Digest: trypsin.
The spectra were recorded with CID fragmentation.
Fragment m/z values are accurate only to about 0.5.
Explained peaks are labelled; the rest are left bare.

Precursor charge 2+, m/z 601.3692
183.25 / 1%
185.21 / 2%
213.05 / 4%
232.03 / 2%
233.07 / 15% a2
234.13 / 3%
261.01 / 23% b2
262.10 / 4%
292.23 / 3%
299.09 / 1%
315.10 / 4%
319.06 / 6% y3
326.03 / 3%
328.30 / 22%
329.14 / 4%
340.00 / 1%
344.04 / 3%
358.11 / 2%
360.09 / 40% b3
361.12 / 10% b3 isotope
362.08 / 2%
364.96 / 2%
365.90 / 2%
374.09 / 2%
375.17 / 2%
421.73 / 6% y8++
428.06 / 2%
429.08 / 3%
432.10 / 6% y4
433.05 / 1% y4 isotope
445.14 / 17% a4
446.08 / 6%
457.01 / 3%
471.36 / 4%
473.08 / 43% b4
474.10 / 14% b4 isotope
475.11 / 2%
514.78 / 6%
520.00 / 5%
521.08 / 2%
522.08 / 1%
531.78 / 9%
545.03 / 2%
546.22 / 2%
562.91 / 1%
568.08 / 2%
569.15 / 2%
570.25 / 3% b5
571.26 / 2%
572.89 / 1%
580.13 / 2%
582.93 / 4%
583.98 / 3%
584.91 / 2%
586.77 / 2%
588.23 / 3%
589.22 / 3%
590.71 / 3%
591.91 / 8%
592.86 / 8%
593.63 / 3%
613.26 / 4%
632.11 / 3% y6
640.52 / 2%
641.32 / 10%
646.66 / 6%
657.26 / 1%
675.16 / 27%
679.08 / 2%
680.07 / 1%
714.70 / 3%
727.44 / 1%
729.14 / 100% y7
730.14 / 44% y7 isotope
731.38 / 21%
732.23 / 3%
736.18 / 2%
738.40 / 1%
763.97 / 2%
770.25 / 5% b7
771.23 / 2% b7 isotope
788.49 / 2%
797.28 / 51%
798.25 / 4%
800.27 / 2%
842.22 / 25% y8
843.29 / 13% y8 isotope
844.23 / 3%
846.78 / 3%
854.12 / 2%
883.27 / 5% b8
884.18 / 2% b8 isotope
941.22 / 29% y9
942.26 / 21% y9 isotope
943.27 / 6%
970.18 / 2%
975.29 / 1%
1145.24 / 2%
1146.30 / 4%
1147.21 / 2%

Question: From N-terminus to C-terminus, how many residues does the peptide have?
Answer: The peptide has 11 residues.

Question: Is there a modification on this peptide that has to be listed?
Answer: No reportable modification.

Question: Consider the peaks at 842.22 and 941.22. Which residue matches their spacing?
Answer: Difference 99.00, in line with valine (V) (residue mass 99.07).

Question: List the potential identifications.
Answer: FLVLPSLISGR (secure)

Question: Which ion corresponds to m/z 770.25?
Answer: m/z 770.25 is due to b7, that is, the first 7 residues (FLVLPSL), charge 1+.